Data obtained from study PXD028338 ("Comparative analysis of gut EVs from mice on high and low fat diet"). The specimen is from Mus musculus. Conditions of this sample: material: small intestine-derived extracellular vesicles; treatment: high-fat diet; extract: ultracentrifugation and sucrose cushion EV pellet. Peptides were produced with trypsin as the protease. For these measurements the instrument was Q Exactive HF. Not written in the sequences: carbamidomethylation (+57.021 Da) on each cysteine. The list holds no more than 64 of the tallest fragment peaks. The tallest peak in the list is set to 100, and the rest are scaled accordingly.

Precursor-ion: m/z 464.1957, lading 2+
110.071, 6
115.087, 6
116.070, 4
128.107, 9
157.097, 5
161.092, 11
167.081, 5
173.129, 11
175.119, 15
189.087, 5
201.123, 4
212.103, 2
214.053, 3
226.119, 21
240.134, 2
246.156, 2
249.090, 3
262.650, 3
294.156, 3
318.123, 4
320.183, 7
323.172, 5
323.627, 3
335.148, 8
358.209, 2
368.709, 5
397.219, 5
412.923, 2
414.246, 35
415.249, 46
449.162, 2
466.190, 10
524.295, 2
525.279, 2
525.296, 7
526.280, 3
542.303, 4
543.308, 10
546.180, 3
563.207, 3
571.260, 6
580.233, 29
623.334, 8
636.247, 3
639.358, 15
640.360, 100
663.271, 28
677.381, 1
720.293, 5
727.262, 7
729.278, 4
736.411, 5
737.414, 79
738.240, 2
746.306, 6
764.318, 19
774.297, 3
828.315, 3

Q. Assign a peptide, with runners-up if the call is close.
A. VTM[+15.9949]NMCR
Posterior probability: 99%

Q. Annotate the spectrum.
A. 173.129 is a2 | 175.119 is y1 | 201.123 is b2 | 318.123 is y2-17 | 335.148 is y2 | 449.162 is y3-17 | 466.190 is y3 | 563.207 is y4-17 | 580.233 is y4 | 663.271 is y5-64 | 727.262 is y5 | 764.318 is y6-64 | 828.315 is y6

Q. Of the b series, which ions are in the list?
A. b2.